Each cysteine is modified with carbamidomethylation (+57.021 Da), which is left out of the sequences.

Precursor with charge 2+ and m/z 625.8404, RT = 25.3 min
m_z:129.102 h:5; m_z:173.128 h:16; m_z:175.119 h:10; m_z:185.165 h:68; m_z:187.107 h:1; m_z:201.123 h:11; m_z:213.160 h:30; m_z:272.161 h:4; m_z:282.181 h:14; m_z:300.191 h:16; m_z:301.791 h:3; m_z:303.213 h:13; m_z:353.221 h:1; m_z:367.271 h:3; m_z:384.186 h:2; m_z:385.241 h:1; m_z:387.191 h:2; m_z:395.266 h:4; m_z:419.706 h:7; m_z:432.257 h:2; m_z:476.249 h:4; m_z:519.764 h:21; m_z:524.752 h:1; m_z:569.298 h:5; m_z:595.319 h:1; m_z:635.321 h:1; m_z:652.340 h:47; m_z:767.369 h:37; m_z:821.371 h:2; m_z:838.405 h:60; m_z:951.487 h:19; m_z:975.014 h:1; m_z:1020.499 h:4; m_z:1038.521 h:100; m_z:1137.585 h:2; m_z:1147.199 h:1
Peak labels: 175.119 = y1+ +R | 303.213 = y2+ +K | 432.257 = y3+ +E | 595.319 = y4+ +Y | 652.340 = y5+ +G | 767.369 = y6+ +D | 384.186 = y6++ | 838.405 = y7+ +A | 419.706 = y7++ | 951.487 = y8+ +L | 476.249 = y8++ | 1038.521 = y9+ +S | 519.764 = y9++ | 1137.585 = y10+ +V | 569.298 = y10++ | 213.160 = b2+ +LV | 300.191 = b3+ +S | 821.371 = y7-NH3+ | 282.181 = b3-H2O+ | 395.266 = b4-H2O+ | 185.165 = a2+ | 173.128 = internal SL-CO | 187.107 = internal VS | 201.123 = internal SL | 272.161 = internal SLA
Peptide call: LVSLADGYEKR (0.99)
Modified residues: none
Calculated mass: 1249.6667 Da
Matched intensity: 95%
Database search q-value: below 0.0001
Protein match: MPN domain-containing protein (SMACR_01502, A0A8S8ZL55)
Species: Sordaria macrospora
Order not shown by the fragments: none

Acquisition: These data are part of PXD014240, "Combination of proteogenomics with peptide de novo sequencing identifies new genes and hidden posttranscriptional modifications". Sample: Sordaria macrospora. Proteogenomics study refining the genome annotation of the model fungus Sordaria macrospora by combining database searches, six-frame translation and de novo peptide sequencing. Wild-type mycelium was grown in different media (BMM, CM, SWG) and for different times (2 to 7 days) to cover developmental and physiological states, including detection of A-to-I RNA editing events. Conditions of this sample: strain: R19027 (wild type); genotype: wild type; genome: PRJNA391581; material: mycelium; time: 7 days; medium: BMM liquid medium; method: trypsin digestion, pH 8. The proteins were cleaved with trypsin.